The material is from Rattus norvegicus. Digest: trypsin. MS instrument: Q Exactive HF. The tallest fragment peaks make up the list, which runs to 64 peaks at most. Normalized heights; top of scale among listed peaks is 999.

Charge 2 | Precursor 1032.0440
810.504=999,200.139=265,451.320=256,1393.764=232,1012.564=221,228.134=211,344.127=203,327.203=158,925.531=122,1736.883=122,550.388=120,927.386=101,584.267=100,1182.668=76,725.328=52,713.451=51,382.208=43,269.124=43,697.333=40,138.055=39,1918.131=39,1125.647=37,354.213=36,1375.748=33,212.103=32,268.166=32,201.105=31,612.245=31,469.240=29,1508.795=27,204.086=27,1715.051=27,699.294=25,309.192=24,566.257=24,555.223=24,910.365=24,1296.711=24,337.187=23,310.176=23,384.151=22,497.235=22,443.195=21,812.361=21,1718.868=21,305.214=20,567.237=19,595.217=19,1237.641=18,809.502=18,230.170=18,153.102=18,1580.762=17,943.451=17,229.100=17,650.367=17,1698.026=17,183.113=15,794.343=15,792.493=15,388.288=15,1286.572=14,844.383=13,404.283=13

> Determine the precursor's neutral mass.
From (m/z − 1.00728) × 2 we get 2062.073 Da.

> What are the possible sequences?
NLVPMDPNGLSDPYVK[TMTpro] [very strong, 99%]

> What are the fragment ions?
451.320 y1 | 550.388 y2 | 713.451 y3 | 810.504 y4 | 925.531 y5 | 1012.564 y6 | 1125.647 y7 | 1182.668 y8 | 1296.711 y9 | 1393.764 y10 | 1508.795 y11 | 1736.883 y13 | 228.134 b2 | 327.203 b3 | 792.493 y4-H2O | 1375.748 y10-H2O | 1718.868 y13-H2O | 309.192 b3-H2O | 310.176 b3-NH3 | 200.139 a2 | 201.105 int PM-CO | 212.103 int PN | 229.100 int PM | 269.124 int PNG | 344.127 int PMD | 382.208 int PNGL | 384.151 int DPNG | 443.195 int VPMD | 469.240 int PNGLS | 555.223 int PMDPN | 584.267 int PNGLSD | 612.245 int PMDPNG | 305.214 tag ion

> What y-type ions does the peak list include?
y1, y2, y3, y4, y5, y6, y7, y8, y9, y10, y11 and y13.

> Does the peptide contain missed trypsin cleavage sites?
No missed cleavages.

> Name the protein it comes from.
Protein kinase C beta type (Prkcb, P68403), residues 182 to 197 (not unique: other genes encoding it, 1).